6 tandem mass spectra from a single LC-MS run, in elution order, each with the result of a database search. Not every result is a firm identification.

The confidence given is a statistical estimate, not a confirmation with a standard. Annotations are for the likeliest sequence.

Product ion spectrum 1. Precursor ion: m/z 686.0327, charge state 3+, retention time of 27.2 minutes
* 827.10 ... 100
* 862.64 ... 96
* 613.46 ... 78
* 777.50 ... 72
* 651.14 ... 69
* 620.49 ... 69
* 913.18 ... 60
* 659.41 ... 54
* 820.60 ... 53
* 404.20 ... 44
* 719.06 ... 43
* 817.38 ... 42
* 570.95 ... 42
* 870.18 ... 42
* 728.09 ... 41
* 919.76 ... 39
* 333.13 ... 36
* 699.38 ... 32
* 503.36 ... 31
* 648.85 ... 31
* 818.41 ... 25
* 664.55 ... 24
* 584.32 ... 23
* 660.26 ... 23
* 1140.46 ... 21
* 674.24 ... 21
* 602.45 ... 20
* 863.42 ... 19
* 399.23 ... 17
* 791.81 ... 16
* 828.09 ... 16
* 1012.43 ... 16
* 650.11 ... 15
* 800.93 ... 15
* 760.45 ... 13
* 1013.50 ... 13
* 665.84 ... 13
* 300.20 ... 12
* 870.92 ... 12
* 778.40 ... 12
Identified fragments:
b3: 300.20
y3: 333.13
b4: 399.23
y4: 404.20
y5: 503.36
b14^2: 570.95
b7: 584.32
y6: 602.45
b15^2: 620.49
b16^2: 648.85
y15^2: 651.14
y7: 659.41
y7 isotope: 660.26
b17^2: 699.38
b18-H2O^2: 719.06
b18^2: 728.09
y8: 760.45
b19^2: 777.50
y19^2: 800.93
y9: 817.38
y9 isotope: 818.41
b20^2: 827.10
b21^2: 862.64
b22^2: 913.18
b12: 1012.43
b14: 1140.46
Best match: TVVVGGAGDNAAGAVGTGVVATGR 99%

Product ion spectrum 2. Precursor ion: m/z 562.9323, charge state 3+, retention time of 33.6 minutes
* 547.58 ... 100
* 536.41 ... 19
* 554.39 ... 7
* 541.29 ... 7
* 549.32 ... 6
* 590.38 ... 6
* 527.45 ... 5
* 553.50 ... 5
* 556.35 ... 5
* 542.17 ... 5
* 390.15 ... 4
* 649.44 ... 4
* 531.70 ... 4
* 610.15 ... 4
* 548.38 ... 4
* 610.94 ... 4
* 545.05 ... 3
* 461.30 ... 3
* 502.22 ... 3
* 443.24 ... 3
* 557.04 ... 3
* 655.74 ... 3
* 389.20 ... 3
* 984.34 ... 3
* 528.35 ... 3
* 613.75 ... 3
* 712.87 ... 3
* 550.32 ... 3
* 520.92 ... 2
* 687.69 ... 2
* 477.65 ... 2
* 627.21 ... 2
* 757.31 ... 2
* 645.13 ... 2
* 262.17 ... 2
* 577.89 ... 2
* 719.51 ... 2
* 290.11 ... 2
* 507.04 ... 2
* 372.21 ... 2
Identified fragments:
y2: 262.17
y3-H2O: 372.21
y3: 390.15
y4-H2O: 443.24
y4: 461.30
b9^2: 549.32
y5: 590.38
b11^2: 649.44
b8: 984.34
Best match: FYDC[+57.0215]VLEGLEAQSR 90%

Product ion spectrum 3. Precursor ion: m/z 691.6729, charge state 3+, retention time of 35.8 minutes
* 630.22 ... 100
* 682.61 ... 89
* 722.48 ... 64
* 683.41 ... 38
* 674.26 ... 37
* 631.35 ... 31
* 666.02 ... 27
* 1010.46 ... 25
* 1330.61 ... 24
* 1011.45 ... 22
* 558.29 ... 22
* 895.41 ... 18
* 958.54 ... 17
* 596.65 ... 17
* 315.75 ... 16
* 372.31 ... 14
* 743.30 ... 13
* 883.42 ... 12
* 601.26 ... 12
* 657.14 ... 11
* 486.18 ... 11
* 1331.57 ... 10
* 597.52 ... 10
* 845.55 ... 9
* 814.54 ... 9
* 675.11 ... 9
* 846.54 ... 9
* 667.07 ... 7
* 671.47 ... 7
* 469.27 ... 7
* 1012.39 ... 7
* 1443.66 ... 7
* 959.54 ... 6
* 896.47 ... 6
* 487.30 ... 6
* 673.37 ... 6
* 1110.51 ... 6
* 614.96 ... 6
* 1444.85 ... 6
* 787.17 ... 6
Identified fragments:
y5^2: 315.75
y6^2: 372.31
y10^2: 558.29
b5: 601.26
y11^2: 614.96
y5: 630.22
y5 isotope: 631.35
b12^2: 666.02
y12^2: 671.47
b13^2: 722.48
y6: 743.30
y7: 814.54
b7: 845.55
b8: 958.54
b8 isotope: 959.54
b12: 1330.61
b12 isotope: 1331.57
b13: 1443.66
b13 isotope: 1444.85
Best match: LQEMVMLIGEDALPDDQR 90%

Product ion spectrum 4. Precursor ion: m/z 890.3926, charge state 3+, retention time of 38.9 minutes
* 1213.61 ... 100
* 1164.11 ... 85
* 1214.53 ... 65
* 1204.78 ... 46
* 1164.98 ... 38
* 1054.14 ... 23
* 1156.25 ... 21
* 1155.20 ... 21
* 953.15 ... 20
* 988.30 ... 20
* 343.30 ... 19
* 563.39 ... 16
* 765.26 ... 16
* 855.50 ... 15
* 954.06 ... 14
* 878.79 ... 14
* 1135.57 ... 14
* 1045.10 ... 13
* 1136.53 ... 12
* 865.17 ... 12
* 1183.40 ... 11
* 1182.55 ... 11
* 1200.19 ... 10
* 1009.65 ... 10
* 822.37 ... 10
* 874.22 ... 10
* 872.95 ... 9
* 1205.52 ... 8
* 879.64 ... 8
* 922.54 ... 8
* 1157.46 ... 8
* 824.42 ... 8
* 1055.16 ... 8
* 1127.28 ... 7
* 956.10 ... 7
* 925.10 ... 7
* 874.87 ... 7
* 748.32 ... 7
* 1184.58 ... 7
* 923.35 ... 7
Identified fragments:
y3: 343.30
y5: 563.39
b7: 765.26
b8: 822.37
b17^2: 874.22
y8: 922.54
y18^2: 953.15
b19^2: 988.30
y9: 1009.65
b20-H2O^2: 1045.10
b20^2: 1054.14
b21^2: 1135.57
b22-H2O^2: 1155.20
b22^2: 1164.11
b23-H2O^2: 1204.78
b23^2: 1213.61
Best match: TSMSDGWGGSM[+15.9949]IGTEFSDIMYGVPK 90%

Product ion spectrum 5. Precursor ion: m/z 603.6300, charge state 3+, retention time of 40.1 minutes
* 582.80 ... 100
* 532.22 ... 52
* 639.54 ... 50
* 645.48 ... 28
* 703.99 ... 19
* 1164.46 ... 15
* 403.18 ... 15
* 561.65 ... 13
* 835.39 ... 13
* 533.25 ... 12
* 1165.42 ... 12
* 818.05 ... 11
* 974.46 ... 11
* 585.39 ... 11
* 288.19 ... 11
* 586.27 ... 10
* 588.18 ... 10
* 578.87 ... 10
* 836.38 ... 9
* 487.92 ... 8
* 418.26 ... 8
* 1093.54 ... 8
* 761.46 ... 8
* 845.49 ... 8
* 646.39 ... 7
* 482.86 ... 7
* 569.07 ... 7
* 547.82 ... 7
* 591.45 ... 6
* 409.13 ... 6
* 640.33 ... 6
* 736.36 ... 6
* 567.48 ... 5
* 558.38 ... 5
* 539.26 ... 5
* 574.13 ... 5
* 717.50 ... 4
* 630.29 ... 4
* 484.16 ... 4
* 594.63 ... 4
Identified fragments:
y2: 288.19
y3: 403.18
b7-H2O^2: 409.13
b7^2: 418.26
b8^2: 482.86
y8^2: 487.92
y4: 532.22
y4 isotope: 533.25
y10-H2O^2: 578.87
b10^2: 582.80
y10^2: 588.18
b11-H2O^2: 630.29
b11^2: 639.54
b12^2: 703.99
b6: 736.36
b13^2: 761.46
b14^2: 818.05
b7: 835.39
b7 isotope: 836.38
y7: 845.49
y8: 974.46
b9: 1093.54
b10: 1164.46
b10 isotope: 1165.42
Best match: MIEFNTVEEALEDLR 99%

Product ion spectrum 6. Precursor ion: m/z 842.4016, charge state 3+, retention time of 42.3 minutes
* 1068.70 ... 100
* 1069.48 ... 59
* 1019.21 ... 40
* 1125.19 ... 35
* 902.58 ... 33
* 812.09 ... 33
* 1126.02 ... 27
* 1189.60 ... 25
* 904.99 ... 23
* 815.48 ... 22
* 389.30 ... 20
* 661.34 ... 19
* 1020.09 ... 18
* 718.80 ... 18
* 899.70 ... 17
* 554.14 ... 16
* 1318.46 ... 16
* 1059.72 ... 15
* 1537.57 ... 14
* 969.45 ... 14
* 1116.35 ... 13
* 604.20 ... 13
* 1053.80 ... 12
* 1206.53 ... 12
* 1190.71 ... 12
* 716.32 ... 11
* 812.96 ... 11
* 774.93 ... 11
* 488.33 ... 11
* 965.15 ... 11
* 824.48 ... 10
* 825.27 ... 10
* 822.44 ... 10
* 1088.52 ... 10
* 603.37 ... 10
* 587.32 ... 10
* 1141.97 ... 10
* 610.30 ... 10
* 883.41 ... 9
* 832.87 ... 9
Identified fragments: none
Best match: not identified

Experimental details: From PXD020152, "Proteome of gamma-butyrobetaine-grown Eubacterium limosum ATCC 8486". The sample was sourced from Eubacterium limosum. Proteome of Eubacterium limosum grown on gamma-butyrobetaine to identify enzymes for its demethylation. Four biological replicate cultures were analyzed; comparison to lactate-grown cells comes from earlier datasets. The protein sample was treated with trypsin for digestion. What were the spectra measured on? Orbitrap Fusion. The fragment scans are low resolution (about ±0.5 m/z).